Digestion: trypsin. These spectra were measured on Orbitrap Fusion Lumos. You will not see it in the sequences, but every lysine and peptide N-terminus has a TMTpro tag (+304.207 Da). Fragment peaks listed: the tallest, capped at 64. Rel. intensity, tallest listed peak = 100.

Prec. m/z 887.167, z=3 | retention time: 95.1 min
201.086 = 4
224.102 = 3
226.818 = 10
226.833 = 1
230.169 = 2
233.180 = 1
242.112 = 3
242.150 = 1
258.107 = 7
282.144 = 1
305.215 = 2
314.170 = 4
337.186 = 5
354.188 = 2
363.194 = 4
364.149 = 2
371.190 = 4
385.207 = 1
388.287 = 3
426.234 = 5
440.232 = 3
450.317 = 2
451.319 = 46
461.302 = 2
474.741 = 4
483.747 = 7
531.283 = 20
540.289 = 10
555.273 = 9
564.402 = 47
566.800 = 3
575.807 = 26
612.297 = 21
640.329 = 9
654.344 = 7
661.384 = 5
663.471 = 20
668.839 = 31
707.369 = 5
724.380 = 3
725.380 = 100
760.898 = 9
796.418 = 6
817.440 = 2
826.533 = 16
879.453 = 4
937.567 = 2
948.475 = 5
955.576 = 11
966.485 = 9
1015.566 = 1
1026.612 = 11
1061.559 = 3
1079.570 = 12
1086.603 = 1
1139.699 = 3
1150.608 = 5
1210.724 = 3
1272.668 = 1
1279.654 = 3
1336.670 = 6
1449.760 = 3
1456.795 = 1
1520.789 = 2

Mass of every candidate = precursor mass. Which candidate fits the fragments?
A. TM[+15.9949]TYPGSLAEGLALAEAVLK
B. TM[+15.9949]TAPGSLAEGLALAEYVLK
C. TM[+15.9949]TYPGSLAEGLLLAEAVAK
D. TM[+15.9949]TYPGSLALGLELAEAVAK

TM[+15.9949]TAPGSLAEGLALAEYVLK, listed as B.

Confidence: firm
Labelled peaks: 451.319 (y1); 564.402 (y2); 663.471 (y3); 826.533 (y4); 955.576 (y5); 1026.612 (y6); 1139.699 (y7); 1210.724 (y8); 654.344 (b3); 725.380 (b4); 879.453 (b6); 966.485 (b7); 1079.570 (b8); 1150.608 (b9); 1279.654 (b10); 1336.670 (b11); 1449.760 (b12); 1520.789 (b13); 937.567 (y5-H2O); 661.384 (b4-CH4SO); 707.369 (b4-H2O); 948.475 (b7-H2O); 1015.566 (b8-CH4SO); 1061.559 (b8-H2O); 1086.603 (b9-CH4SO); 1272.668 (b11-CH4SO); 1456.795 (b13-CH4SO); 201.086 (AE internal); 224.102 (PGS-H2O internal); 242.112 (PGS internal); 242.150 (GLA internal); 258.107 (AEG internal); 314.170 (LAE internal); 364.149 (AEY internal); 371.190 (LAEG internal); 385.207 (ALAE internal); 426.234 (PGSLA internal); 555.273 (PGSLAE internal); 305.215 (cleaved tag)